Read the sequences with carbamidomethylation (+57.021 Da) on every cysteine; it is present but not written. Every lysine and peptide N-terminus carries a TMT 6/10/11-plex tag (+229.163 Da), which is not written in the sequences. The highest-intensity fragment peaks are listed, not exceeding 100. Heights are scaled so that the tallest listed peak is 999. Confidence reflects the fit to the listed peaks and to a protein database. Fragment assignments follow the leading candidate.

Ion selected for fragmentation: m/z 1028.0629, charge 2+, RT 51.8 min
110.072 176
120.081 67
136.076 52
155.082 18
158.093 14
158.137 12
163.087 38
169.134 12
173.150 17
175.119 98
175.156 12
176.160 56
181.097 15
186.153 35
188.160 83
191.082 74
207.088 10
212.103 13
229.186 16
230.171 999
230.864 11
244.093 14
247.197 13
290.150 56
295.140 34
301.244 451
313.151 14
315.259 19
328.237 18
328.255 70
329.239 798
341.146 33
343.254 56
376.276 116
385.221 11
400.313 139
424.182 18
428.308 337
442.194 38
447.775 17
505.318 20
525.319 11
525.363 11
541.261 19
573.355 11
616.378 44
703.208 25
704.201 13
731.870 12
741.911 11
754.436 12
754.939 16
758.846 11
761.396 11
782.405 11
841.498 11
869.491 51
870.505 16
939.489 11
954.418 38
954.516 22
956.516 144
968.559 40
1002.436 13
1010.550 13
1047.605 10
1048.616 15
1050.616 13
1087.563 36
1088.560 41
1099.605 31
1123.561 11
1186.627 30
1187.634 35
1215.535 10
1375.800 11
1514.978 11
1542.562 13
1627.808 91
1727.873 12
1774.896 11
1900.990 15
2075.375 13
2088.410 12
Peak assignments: {"175.119": "y1", "616.378": "y5", "956.516": "y9", "1087.563": "y10", "1186.627": "y11", "1627.808": "y15", "329.239": "b1", "428.308": "b2", "525.363": "b3", "869.491": "b6", "968.559": "b7", "1099.605": "b8", "158.093": "y1-17", "385.221": "y3-17", "939.489": "y9-17", "301.244": "a1", "400.313": "a2", "841.498": "a6", "155.082": "PG internal", "212.103": "PGG internal", "244.093": "NE internal", "295.140": "PTN-18 internal", "313.151": "PTN internal", "341.146": "PGGE internal", "442.194": "PTNE internal", "541.261": "PTNEV internal", "230.171": "intact tag", "1088.560": "y10+i", "1187.634": "y11+i"}
Assignment: VVPTNEVMPGGETLNLR (99%)
Formula: C86[13C]4H152N23[15N]O28S
Precursor mass error: +3.9 ppm
Matched intensity: 71%
Taxon: Mus musculus
Neutral mass: 2054.111 Da
Order not shown by the fragments: T4-E6, P9-E12, T13-L16

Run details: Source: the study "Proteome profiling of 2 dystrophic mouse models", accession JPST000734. Material from Mus musculus was analysed. Conditions of this sample: strain: C57BL/6 background; material: tibialis anterior muscle; health: mixed: healthy and Duchenne muscular dystrophy models; time: 16 weeks of age; multiplexed genotypes: wild type, mdx, mdx52 (3 mice each); fraction: IEF fraction 50. Protein digestion was performed with trypsin. Tandem mass spectra were obtained on Q Exactive by means of HCD fragmentation.